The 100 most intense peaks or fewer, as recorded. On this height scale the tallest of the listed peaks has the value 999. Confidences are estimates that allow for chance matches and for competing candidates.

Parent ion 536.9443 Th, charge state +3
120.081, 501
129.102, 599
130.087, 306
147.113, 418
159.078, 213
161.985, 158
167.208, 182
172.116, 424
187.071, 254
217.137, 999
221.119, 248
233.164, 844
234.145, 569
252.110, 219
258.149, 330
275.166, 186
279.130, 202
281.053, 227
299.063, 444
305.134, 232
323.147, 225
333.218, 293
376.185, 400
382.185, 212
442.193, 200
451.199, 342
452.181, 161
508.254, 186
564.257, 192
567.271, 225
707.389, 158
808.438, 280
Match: MIHNAPHTSSSIVSK
Estimated probability: 0.99
Modified residues: none; Calculated monoisotopic mass: 1607.8090 Da; Precursor error: +1.3 ppm; Share of listed intensity explained: 41%; Backbone bonds with an ion: 7 of 14; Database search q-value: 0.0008; Protein: FeS assembly protein SufB (sufB, A0A0H2ZM29); Protein's organism: Streptococcus pneumoniae; Neutral mass: 1607.811 Da; Residues whose order the peaks leave open: M1-H3, N4-A5, P6-H7, S9-I12
Explained peaks: 129.10: y1-H2O, 130.09: y1-NH3, 147.11: y1, 217.14: a2, 234.15: y2, 323.15: internal-HNA, 333.22: y3, 382.19: b3, 567.27: b5, 707.39: y7, 808.44: y8

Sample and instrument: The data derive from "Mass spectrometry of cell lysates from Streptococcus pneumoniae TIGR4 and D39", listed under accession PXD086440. The study's record names Streptococcus pneumoniae TIGR4 and Streptococcus pneumoniae D39. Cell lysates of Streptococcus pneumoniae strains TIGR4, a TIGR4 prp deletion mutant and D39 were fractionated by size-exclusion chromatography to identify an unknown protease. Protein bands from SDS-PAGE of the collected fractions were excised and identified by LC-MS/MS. Recorded for this sample: strain: D39; genotype: wild type; material: cell lysate; extract: size-exclusion fractions 4-5, >10 kDa, SDS-PAGE band. Proteolysis was carried out with trypsin. The experiment used Q Exactive HF as its mass spectrometer.